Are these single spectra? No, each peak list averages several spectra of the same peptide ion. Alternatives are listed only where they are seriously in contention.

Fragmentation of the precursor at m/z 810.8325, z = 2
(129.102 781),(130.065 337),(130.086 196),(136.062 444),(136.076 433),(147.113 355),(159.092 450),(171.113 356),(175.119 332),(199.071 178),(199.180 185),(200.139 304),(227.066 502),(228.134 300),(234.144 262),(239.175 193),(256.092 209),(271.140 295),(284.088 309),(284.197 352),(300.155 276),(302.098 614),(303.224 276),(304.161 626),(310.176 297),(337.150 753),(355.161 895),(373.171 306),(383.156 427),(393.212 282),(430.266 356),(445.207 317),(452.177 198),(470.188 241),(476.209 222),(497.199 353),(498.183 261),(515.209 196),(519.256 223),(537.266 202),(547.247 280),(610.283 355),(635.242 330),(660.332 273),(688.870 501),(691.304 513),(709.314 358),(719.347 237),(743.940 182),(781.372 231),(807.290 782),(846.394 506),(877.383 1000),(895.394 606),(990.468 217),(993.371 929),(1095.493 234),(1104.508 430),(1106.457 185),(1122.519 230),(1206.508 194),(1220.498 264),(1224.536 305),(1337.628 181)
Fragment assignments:
* 147.113 = y1
* 310.176 = y2
* 635.242 = y5
* 807.290 = y7
* 993.371 = y8
* 1106.457 = y9
* 1220.498 = y10
* 302.098 = b3
* 515.209 = b5
* 129.102 = y1-H2O
* 130.086 = y1-NH3
* 393.212 = y3-H3PO4
* 537.266 = y5-H3PO4
* 709.314 = y7-H3PO4
* 355.161 = y7-H3PO4²⁺
* 895.394 = y8-H3PO4
* 1122.519 = y10-H3PO4
* 227.066 = b2-H2O
* 284.088 = b3-H2O
* 383.156 = b4-H2O
* 498.183 = b5-NH3
* 610.283 = b6-H2O
* 200.139 = int(NI-CO)
* 228.134 = int(NI)
* 271.140 = int(GVN)
* 136.076 = immonium Y
* 159.092 = immonium W
Matches: {"EDGVNIWGDGST(ph)YK": 0.75, "EDGVNIWGDGS(ph)TYK": 0.20}

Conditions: Species of origin: Escherichia coli. Fragmentation technique: HCD.